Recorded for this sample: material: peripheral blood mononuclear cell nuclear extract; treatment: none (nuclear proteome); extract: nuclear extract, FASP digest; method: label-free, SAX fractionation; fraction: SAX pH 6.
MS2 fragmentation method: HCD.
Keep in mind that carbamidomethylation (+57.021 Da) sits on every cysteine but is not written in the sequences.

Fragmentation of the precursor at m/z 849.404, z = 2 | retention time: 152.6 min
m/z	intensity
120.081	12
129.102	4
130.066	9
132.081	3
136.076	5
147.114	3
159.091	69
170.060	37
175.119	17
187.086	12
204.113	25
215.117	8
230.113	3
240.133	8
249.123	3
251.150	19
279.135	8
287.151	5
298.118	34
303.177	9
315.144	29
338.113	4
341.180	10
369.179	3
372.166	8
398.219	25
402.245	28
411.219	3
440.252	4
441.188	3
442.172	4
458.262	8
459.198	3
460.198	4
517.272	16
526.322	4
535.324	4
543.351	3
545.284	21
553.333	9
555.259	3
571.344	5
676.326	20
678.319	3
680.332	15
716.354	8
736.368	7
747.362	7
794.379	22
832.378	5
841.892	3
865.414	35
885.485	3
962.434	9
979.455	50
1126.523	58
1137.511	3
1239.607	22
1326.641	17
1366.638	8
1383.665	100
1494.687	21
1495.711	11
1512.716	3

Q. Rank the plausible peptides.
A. WQGSLFNANYDVQR - 0.99

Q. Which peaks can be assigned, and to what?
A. 120.081 = Imm-F; 136.076 = Imm-Y; 159.091 = Imm-W; 175.119 = y1; 287.151 = a2; 298.118 = b2-NH3; 303.177 = y2; 315.144 = b2; 372.166 = b3; 402.245 = y3; 441.188 = b4-H2O; 442.172 = b4-NH3; 459.198 = b4; 517.272 = y4; 555.259 = b5-NH3; 680.332 = y5; 747.362 = y13-H2O++; 794.379 = y6; 865.414 = y7; 962.434 = y8-NH3; 979.455 = y8; 1126.523 = y9; 1239.607 = y10; 1326.641 = y11; 1366.638 = y12-NH3; 1383.665 = y12; 1494.687 = y13-NH3

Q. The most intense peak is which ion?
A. For m/z 1383.665, the assignment is y12: the last 12 residues (GSLFNANYDVQR), charge 1+.

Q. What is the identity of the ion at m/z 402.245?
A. Assignment for m/z 402.245: y3, i.e. the last 3 residues (VQR), charge 1+.

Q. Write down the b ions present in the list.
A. b2, b3 and b4.